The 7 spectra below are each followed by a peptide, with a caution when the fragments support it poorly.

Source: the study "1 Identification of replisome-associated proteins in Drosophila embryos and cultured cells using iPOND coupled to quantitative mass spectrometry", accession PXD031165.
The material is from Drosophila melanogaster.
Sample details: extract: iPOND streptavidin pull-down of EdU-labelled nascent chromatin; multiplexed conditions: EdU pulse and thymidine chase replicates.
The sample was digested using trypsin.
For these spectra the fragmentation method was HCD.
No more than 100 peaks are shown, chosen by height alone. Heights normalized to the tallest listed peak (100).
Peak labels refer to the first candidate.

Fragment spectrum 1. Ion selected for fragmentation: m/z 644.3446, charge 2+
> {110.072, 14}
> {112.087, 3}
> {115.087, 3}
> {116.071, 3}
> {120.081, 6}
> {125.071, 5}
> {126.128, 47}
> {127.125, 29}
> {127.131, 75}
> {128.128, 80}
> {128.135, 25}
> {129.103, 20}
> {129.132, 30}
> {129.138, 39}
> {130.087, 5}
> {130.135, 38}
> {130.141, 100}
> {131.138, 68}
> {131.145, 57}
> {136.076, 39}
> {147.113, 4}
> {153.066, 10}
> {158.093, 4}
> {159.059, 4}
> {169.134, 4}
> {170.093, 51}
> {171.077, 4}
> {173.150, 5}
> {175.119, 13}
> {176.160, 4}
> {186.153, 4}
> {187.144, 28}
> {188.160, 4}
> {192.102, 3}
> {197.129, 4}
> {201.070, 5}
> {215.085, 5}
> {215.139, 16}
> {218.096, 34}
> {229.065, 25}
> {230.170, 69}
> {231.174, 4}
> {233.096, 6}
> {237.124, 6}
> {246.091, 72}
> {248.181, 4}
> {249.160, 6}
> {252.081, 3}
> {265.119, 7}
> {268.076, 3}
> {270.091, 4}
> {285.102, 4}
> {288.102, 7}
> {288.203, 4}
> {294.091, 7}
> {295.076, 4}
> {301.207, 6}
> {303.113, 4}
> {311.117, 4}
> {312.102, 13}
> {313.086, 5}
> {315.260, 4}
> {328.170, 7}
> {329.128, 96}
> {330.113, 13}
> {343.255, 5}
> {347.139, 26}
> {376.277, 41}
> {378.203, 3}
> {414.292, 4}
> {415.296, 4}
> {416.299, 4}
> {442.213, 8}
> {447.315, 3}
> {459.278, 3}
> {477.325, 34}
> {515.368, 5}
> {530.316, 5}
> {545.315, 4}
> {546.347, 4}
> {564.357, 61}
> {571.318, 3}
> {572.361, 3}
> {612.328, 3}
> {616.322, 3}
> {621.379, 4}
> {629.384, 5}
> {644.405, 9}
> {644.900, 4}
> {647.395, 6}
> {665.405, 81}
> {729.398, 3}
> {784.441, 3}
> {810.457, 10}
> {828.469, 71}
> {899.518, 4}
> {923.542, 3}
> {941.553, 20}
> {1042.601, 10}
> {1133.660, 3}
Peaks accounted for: 126.128 tag reporter, 127.125 tag reporter, 127.131 tag reporter, 128.128 tag reporter, 128.135 tag reporter, 129.132 tag reporter, 129.138 tag reporter, 130.135 tag reporter, 130.141 tag reporter, 131.138 tag reporter, 131.145 tag reporter, 136.076 imm Y, 187.144 int. TL-CO, 197.129 int. TL-H2O, 215.085 int. MT-H2O, 215.139 int. TL, 218.096 a2, 229.065 b2-NH3, 230.170 intact tag, 231.174 intact tag 13C, 233.096 int. MT, 237.124 int. YT-CO, 246.091 b2, 265.119 int. YT, 329.128 b3-H2O, 330.113 b3-NH3, 347.139 b3, 376.277 y1, 378.203 int. TLY, 442.213 b4-H2O, 477.325 y2, 546.347 y3-H2O, 564.357 y3, 647.395 y4-H2O, 665.405 y4, 810.457 y5-H2O, 828.469 y5, 923.542 y6-H2O, 941.553 y6, 1042.601 y7
What it could be: {"NMTLYTSTK(tmt)": "99%"}
Elemental formula: C53[13C]4H95N12[15N]O18S
Theoretical neutral mass: 1286.6743 Da
Mass error: +0.2 ppm
Cleavages seen: 7 of 8
Source protein: LD15586p (l(2)k09913, Q7K274)

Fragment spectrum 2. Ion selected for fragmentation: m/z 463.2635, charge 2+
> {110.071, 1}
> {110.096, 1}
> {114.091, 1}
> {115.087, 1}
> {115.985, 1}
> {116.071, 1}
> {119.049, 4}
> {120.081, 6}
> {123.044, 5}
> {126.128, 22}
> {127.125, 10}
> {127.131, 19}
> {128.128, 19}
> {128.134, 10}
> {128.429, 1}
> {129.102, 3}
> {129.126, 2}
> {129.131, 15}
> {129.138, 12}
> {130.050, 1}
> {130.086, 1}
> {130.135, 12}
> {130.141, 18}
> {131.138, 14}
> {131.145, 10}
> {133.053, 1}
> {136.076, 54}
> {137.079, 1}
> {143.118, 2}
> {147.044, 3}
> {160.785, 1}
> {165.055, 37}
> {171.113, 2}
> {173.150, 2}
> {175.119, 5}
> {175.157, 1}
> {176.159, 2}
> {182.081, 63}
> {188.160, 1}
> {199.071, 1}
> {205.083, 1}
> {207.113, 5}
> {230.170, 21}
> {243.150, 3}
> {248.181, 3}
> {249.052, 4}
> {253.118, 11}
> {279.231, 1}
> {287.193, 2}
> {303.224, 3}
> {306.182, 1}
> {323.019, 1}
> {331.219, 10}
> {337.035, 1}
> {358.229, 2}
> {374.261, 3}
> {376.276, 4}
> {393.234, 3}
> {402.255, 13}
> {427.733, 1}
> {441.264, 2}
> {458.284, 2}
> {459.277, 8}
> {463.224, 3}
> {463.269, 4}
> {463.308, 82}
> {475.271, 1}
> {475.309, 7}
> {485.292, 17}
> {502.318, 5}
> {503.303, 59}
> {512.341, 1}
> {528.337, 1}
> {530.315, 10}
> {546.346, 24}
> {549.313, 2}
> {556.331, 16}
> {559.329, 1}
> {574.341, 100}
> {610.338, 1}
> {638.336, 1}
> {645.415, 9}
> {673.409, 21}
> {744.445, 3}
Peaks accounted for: 126.128 tag reporter, 127.125 tag reporter, 127.131 tag reporter, 128.128 tag reporter, 128.134 tag reporter, 129.126 tag reporter, 129.131 tag reporter, 129.138 tag reporter, 130.135 tag reporter, 130.141 tag reporter, 131.138 tag reporter, 131.145 tag reporter, 136.076 imm Y, 137.079 imm Y 13C, 143.118 int. AV-CO, 171.113 int. AV, 182.081 y1, 230.170 intact tag, 253.118 y2, 303.224 a1, 331.219 b1, 374.261 a2, 402.255 b2, 475.309 a3, 485.292 b3-H2O, 503.303 b3, 546.346 a4, 556.331 b4-H2O, 574.341 b4, 645.415 a5, 673.409 b5, 744.445 b6
What it could be: {"(tmt)-TATAVAY": "99%"}
Elemental formula: C39[13C]4H69N8[15N]O13
Theoretical neutral mass: 924.5119 Da
Mass error: +0.6 ppm
Cleavages seen: 6 of 6
Source protein: Small ribosomal subunit protein uS9 (RpS16, Q9W237)

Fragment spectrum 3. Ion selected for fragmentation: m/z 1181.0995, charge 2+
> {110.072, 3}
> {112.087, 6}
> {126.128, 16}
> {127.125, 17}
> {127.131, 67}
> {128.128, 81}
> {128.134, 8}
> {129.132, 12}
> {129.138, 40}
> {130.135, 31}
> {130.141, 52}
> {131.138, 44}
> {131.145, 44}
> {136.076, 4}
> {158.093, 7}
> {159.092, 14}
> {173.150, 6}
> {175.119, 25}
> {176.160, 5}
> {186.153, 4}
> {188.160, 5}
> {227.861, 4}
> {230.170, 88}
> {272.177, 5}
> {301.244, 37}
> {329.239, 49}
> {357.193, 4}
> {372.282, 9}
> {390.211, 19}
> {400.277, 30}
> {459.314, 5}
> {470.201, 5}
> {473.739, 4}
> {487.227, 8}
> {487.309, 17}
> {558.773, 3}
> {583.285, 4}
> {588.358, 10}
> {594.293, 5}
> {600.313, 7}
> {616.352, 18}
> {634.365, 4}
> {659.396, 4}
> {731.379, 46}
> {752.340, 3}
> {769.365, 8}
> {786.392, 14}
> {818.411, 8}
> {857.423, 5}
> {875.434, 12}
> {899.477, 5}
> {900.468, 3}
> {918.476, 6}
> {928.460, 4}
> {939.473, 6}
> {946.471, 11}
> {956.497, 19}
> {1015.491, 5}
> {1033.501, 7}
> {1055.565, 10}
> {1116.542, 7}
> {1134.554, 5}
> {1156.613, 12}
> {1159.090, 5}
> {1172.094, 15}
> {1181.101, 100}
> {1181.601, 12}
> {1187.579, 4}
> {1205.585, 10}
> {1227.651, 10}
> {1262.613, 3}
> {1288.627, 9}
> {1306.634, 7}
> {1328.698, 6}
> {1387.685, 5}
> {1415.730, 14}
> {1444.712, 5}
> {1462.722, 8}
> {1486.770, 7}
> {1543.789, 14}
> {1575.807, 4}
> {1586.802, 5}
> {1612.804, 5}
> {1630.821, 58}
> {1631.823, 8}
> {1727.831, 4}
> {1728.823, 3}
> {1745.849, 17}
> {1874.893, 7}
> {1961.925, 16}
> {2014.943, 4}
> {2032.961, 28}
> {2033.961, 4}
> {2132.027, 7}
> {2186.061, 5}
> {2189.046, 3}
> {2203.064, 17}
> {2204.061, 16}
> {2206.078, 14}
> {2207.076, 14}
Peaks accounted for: 112.087 imm R-NH3, 126.128 tag reporter, 127.125 tag reporter, 127.131 tag reporter, 128.128 tag reporter, 128.134 tag reporter, 129.132 tag reporter, 129.138 tag reporter, 130.135 tag reporter, 130.141 tag reporter, 131.138 tag reporter, 131.145 tag reporter, 158.093 y1-NH3, 159.092 imm W, 175.119 y1, 230.170 intact tag, 301.244 a1, 329.239 b1, 357.193 int. GLW, 372.282 a2, 390.211 y4, 400.277 b2, 459.314 a3, 470.201 y5-NH3, 487.227 y5, 487.309 b3, 583.285 y6-NH3, 588.358 a4, 600.313 y6, 616.352 b4, 731.379 b5, 769.365 y7-NH3, 786.392 y7, 818.411 b6, 857.423 b7-H2O, 875.434 b7, 899.477 y8, 918.476 a8, 928.460 b8-H2O, 939.473 y9-NH3, 946.471 b8, 956.497 y9, 1015.491 b9-H2O, 1033.501 b9, 1055.565 y10, 1116.542 b10-H2O, 1134.554 b10, 1156.613 y11, 1172.094 prec-H2O++, 1181.101 prec++, 1181.601 prec++ 13C, 1187.579 b11-H2O, 1205.585 b11, 1227.651 y12, 1288.627 b12-H2O, 1306.634 b12, 1328.698 y13, 1387.685 b13-H2O, 1415.730 y14, 1444.712 b14-H2O, 1462.722 b14, 1486.770 y15, 1543.789 y16, 1575.807 b15, 1612.804 y17-H2O, 1630.821 y17, 1631.823 y17 13C, 1727.831 y18-H2O, 1728.823 y18-H2O 13C, 1745.849 y18, 1874.893 y19, 1961.925 y20, 2014.943 y21-H2O, 2032.961 y21, 2033.961 y21 13C
What it could be: {"(tmt)-VASEDSGASTATVGLWID(-h2o)AGSR": "90%"}
Elemental formula: C98[13C]4H162N27[15N]O36
Theoretical neutral mass: 2360.1811 Da
Mass error: +1.4 ppm
Cleavages seen: 19 of 21
Source protein: Mitochondrial-processing peptidase subunit beta (UQCR-C1, Q9VFF0)

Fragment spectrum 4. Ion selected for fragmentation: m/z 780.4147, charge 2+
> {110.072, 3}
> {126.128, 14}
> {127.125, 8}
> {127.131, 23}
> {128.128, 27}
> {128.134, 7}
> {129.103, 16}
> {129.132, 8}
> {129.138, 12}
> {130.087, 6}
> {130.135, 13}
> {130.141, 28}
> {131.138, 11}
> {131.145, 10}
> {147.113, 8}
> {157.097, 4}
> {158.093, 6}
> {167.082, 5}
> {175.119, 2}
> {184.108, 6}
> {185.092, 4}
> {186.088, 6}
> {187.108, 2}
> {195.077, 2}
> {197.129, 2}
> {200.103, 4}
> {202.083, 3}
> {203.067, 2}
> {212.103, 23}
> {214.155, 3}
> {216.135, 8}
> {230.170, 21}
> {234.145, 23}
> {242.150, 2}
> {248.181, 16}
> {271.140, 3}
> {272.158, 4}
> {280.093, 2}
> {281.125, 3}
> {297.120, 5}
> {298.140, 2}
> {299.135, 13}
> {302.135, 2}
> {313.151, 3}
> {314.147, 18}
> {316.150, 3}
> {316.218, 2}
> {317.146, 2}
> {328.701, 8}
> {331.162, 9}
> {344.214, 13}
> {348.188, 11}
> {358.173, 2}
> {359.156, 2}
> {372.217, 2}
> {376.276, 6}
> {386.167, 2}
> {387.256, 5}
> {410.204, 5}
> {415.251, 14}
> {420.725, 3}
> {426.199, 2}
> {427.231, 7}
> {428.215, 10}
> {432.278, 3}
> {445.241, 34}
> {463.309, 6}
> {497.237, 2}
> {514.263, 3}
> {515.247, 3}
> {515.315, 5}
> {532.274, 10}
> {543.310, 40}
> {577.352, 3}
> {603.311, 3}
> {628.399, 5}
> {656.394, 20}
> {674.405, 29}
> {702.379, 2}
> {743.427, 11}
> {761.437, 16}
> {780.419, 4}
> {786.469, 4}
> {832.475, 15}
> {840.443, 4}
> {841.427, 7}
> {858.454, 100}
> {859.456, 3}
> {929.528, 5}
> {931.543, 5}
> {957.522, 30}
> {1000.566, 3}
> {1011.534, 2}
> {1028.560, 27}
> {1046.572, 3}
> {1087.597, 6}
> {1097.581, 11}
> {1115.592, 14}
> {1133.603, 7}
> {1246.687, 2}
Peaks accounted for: 126.128 tag reporter, 127.125 tag reporter, 127.131 tag reporter, 128.128 tag reporter, 128.134 tag reporter, 129.132 tag reporter, 129.138 tag reporter, 130.135 tag reporter, 130.141 tag reporter, 131.138 tag reporter, 131.145 tag reporter, 158.093 a2, 186.088 b2, 230.170 intact tag, 281.125 int. SPN-H2O, 297.120 b3-NH3, 298.140 int. LSD-H2O, 299.135 int. SPN, 302.135 int. SDV, 314.147 b3, 316.150 int. LSD, 376.276 y1, 386.167 int. SPNS, 410.204 b4-NH3, 427.231 b4, 463.309 y2, 497.237 b5-NH3, 514.263 b5, 577.352 y3, 656.394 y4-H2O, 674.405 y4, 743.427 y5-H2O, 761.437 y5, 780.419 prec++, 832.475 y6, 931.543 y7, 1028.560 y8-H2O, 1046.572 y8, 1115.592 y9-H2O, 1133.603 y9, 1246.687 y10
What it could be: {"NAQLSDVASPNSK(tmt)": "99%"}
Elemental formula: C62[13C]4H111N18[15N]O24
Theoretical neutral mass: 1558.8154 Da
Mass error: -0.3 ppm
Cleavages seen: 11 of 12
Source protein: Coatomer subunit beta (betaCOP, P45437)

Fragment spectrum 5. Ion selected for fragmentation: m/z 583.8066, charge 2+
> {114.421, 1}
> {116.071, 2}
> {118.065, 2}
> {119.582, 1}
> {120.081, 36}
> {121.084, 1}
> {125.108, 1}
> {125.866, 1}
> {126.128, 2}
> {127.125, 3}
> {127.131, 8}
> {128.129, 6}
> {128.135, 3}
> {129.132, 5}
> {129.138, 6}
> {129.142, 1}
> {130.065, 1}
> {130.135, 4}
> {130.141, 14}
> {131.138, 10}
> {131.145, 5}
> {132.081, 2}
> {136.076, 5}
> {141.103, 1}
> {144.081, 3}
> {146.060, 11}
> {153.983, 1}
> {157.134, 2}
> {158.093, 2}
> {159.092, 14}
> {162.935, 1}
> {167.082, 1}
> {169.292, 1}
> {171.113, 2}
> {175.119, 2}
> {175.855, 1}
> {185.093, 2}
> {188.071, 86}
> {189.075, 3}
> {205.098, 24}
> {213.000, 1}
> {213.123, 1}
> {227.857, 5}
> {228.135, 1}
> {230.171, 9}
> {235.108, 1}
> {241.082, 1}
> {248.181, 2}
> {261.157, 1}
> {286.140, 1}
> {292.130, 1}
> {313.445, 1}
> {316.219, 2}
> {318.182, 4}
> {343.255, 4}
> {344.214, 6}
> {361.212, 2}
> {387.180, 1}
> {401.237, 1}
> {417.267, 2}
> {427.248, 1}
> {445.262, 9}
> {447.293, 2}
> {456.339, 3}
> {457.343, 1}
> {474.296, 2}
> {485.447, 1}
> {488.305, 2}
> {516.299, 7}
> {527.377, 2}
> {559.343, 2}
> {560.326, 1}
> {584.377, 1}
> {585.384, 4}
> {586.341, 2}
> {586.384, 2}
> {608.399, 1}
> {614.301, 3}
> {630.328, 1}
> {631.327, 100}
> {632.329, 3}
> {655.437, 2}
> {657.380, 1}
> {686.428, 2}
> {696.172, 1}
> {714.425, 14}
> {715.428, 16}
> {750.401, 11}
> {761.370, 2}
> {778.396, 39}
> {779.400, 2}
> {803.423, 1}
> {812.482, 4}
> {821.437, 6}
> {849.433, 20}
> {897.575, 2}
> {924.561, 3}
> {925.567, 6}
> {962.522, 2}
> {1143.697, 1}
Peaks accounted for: 120.081 imm F, 121.084 imm F 13C, 126.128 tag reporter, 127.125 tag reporter, 127.131 tag reporter, 128.129 tag reporter, 128.135 tag reporter, 129.132 tag reporter, 129.138 tag reporter, 129.142 tag reporter, 130.135 tag reporter, 130.141 tag reporter, 131.138 tag reporter, 131.145 tag reporter, 159.092 imm W, 205.098 y1, 230.171 intact tag, 316.219 a1, 318.182 y2, 344.214 b1, 417.267 a2, 427.248 b2-H2O, 445.262 b2, 488.305 a3, 516.299 b3, 614.301 b4-NH3, 631.327 b4, 632.329 b4 13C, 750.401 a5, 761.370 b5-NH3, 778.396 b5, 779.400 b5 13C, 821.437 a6, 849.433 b6, 962.522 b7
What it could be: {"(tmt)-NTADFALW": "99%"}
Elemental formula: C52[13C]4H80N11[15N]O15
Theoretical neutral mass: 1165.5971 Da
Mass error: +1.4 ppm
Cleavages seen: 7 of 7
Source protein: Cysteine--tRNA ligase (CysRS-m, Q7K3P0)

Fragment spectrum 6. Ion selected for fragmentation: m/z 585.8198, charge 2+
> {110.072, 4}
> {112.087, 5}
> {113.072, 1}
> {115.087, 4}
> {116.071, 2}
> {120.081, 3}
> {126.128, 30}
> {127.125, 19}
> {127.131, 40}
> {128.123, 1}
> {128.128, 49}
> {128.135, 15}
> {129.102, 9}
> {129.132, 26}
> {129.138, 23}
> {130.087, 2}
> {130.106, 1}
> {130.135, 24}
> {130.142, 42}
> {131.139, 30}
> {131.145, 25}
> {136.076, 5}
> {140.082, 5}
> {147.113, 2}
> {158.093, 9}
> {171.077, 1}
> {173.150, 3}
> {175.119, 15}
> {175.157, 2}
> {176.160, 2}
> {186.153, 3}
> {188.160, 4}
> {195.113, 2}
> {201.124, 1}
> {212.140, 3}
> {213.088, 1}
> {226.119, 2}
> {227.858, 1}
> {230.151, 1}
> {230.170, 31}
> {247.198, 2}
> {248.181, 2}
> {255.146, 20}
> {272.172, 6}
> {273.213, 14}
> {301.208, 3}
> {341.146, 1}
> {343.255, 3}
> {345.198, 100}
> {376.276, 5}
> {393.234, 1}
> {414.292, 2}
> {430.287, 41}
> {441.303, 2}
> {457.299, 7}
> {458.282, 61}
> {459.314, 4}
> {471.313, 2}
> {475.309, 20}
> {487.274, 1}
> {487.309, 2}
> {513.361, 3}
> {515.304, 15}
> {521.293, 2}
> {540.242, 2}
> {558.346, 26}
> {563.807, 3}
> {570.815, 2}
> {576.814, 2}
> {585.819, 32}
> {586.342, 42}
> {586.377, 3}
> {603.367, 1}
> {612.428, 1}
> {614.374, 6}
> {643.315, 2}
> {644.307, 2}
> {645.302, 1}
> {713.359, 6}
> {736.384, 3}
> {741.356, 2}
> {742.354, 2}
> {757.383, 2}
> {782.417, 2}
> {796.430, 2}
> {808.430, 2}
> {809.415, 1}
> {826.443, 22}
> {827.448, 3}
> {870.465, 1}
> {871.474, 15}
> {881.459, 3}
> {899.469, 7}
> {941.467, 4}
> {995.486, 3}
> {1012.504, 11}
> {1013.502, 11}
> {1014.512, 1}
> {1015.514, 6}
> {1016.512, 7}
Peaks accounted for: 112.087 imm R-NH3, 126.128 tag reporter, 127.125 tag reporter, 127.131 tag reporter, 128.123 tag reporter, 128.128 tag reporter, 128.135 tag reporter, 129.132 tag reporter, 129.138 tag reporter, 130.135 tag reporter, 130.142 tag reporter, 131.139 tag reporter, 131.145 tag reporter, 158.093 y1-NH3, 175.119 y1, 230.170 intact tag, 255.146 y2-NH3, 272.172 y2, 345.198 b1, 430.287 a2, 458.282 b2, 487.309 a3, 515.304 b3, 540.242 y5-NH3, 576.814 prec-H2O++, 585.819 prec++, 586.377 a4, 614.374 b4, 713.359 y7, 808.430 y8-H2O, 809.415 y8-NH3, 826.443 y8, 827.448 y8 13C, 871.474 a7, 881.459 b7-H2O, 899.469 b7
What it could be: {"(tmt)-DLGVD(-h2o)TSPR": "65%", "(tmt)-DLGVDT(-h2o)SPR": "15%", "(tmt)-DLGVDTS(-h2o)PR": "10%"}
Source protein: Electron transfer flavoprotein subunit beta (Etfb, Q8MR58)

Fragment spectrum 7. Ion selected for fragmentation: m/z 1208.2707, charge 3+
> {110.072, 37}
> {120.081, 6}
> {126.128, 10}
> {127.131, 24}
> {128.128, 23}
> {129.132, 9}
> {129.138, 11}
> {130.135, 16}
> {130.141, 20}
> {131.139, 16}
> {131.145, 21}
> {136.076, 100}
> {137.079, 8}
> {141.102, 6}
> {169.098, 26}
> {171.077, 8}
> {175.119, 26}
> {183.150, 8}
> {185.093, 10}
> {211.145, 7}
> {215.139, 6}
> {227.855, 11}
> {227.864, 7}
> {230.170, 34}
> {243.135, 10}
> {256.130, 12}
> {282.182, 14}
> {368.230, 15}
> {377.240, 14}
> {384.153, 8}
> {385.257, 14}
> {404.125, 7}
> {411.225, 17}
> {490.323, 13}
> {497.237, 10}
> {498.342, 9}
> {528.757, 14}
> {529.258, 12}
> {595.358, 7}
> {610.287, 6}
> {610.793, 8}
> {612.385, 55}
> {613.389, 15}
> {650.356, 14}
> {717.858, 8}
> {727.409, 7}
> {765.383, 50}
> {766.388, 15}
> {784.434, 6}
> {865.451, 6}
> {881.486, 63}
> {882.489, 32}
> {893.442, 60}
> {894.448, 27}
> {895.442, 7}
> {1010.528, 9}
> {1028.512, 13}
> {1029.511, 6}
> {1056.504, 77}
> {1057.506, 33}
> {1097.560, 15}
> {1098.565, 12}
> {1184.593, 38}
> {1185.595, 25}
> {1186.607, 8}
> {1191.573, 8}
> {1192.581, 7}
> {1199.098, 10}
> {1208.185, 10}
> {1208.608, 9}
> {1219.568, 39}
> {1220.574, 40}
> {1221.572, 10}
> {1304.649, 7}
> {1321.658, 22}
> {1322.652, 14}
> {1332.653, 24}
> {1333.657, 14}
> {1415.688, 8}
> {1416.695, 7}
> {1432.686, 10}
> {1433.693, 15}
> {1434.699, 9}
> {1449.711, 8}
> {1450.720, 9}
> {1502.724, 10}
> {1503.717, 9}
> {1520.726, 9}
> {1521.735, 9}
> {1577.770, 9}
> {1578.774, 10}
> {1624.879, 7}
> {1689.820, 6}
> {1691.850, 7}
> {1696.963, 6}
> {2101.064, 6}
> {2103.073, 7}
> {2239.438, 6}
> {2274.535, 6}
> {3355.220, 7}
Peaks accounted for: 110.072 imm H, 120.081 imm F, 126.128 tag reporter, 127.131 tag reporter, 128.128 tag reporter, 129.132 tag reporter, 129.138 tag reporter, 130.135 tag reporter, 130.141 tag reporter, 131.139 tag reporter, 131.145 tag reporter, 136.076 imm Y, 137.079 imm Y 13C, 141.102 int. PA-CO, 169.098 int. PA, 175.119 y1, 183.150 int. LP-CO, 185.093 int. SP, 211.145 int. LP, 215.139 int. LT, 230.170 intact tag, 243.135 int. LE, 256.130 int. SPA, 282.182 int. PAL, 368.230 y3-NH3, 377.240 b1, 384.153 int. PGDN, 385.257 y3, 404.125 int. C(cam)DQ, 411.225 int. PALE, 490.323 b2, 497.237 int. PGDNL, 498.342 y4, 595.358 y5-NH3, 612.385 y5, 613.389 y5 13C, 650.356 b3, 727.409 y6, 765.383 b4, 766.388 b4 13C, 784.434 y7, 865.451 a5, 881.486 y8, 882.489 y8 13C, 893.442 b5, 894.448 b5 13C, 1010.528 y9, 1028.512 a6, 1029.511 a6 13C, 1056.504 b6, 1057.506 b6 13C, 1097.560 y10, 1098.565 y10 13C, 1184.593 y11, 1185.595 y11 13C, 1186.607 y11 13C2, 1191.573 a7, 1192.581 a7 13C, 1219.568 b7, 1220.574 b7 13C, 1221.572 b7 13C2, 1304.649 a8, 1321.658 y12, 1322.652 y12 13C, 1332.653 b8, 1333.657 b8 13C, 1415.688 b9-H2O, 1416.695 b9-H2O 13C, 1432.686 y13-NH3, 1433.693 b9, 1434.699 b9 13C, 1449.711 y13, 1450.720 y13 13C, 1502.724 b10-H2O, 1503.717 b10-H2O 13C, 1520.726 b10, 1521.735 b10 13C, 1577.770 y14, 1578.774 y14 13C, 2101.064 y19
What it could be: {"(tmt)-FLC(cam)DQYYLTSPALEIQQHSSEPGDNLPIR selected as M+2": "99%"}
Elemental formula: C158[13C]4H247N40[15N]O51S
Theoretical neutral mass: 3619.7820 Da
Cleavages seen: 23 of 28
Source protein: [Pyruvate dehydrogenase (acetyl-transferring)] kinase, mitochondrial (Pdk, P91622)